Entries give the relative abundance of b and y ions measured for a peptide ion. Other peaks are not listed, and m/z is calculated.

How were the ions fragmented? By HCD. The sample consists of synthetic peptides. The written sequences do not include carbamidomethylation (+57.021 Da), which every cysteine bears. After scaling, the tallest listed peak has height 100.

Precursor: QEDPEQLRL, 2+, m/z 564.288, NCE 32
<peaks>
132.102 | 1.25 y1
258.108 | 5.84 b2
288.203 | 12.42 y2
373.135 | 3.52 b3
378.224 | 34.74 y6^2
401.287 | 14.55 y3
435.738 | 2.62 y7^2
470.188 | 1.25 b4
498.741 | 18.92 b8^2
529.346 | 24.40 y4
599.231 | 0.56 b5
658.388 | 19.30 y5
755.441 | 100.00 y6
870.468 | 27.27 y7
999.511 | 5.73 y8
</peaks>

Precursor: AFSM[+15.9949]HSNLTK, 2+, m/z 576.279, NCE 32
<peaks>
147.113 | 76.17 y1
219.113 | 71.78 b2
248.160 | 64.16 y2
306.145 | 26.07 b3
339.139 | 5.17 b6^2
350.193 | 24.96 y6^2
361.245 | 12.48 y3
396.161 | 2.70 b7^2
423.711 | 16.80 y7^2
452.703 | 1.80 b8^2
467.227 | 100.00 y8^2
475.287 | 19.56 y4
503.227 | 2.24 b9^2
540.761 | 53.66 y9^2
562.320 | 67.38 y5
590.239 | 9.03 b5
677.271 | 6.54 b6
699.378 | 89.99 y6
791.314 | 22.67 b7
846.414 | 15.49 y7
904.398 | 24.40 b8
933.446 | 65.33 y8
1005.446 | 7.46 b9
</peaks>

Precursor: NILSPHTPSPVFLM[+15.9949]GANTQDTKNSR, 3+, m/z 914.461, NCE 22
<peaks>
175.119 | 13.46 y1
228.134 | 62.55 b2
341.218 | 36.40 b3
428.250 | 42.33 b4
605.337 | 27.66 y5
763.410 | 19.97 b7
848.422 | 18.27 y7
989.986 | 54.44 y18^2
1040.510 | 30.15 y19^2
1109.039 | 15.71 y20^2
1157.566 | 100.00 y21^2
1191.571 | 31.69 y11
1201.082 | 44.26 y22^2
1257.624 | 38.94 y23^2
1338.607 | 14.00 y12
</peaks>

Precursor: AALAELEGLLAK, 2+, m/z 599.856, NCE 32
<peaks>
143.081 | 23.96 b2
147.113 | 10.11 y1
218.150 | 14.83 y2
256.166 | 70.21 b3
327.203 | 19.58 b4
331.234 | 17.53 y3
436.758 | 1.82 y8^2
444.318 | 4.10 y4
456.245 | 11.32 b5
472.277 | 1.94 y9^2
501.340 | 30.32 y5
528.819 | 5.81 y10^2
569.329 | 6.48 b6
630.382 | 36.62 y6
743.466 | 57.62 y7
755.393 | 2.48 b8
868.477 | 1.61 b9
872.509 | 82.23 y8
943.546 | 100.00 y9
1056.630 | 18.52 y10
1127.667 | 2.03 y11
</peaks>

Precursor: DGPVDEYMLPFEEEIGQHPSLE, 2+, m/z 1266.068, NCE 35
<peaks>
148.060 | 1.79 y1
173.056 | 1.97 b2
261.145 | 10.07 y2
270.108 | 62.50 b3
348.177 | 3.07 y3
369.177 | 100.00 b4
445.229 | 59.77 y4
484.204 | 48.78 b5
582.288 | 75.15 y5
613.246 | 49.56 b6
710.347 | 9.64 y6
756.354 | 6.99 y13^2
767.368 | 81.64 y7
776.310 | 60.74 b7
812.896 | 1.60 y14^2
880.452 | 30.10 y8
907.350 | 60.11 b8
1009.495 | 13.93 y9
1020.434 | 32.13 b9
1138.537 | 14.18 y10
1267.580 | 9.33 y11
1414.649 | 2.98 y12
1511.701 | 27.86 y13
</peaks>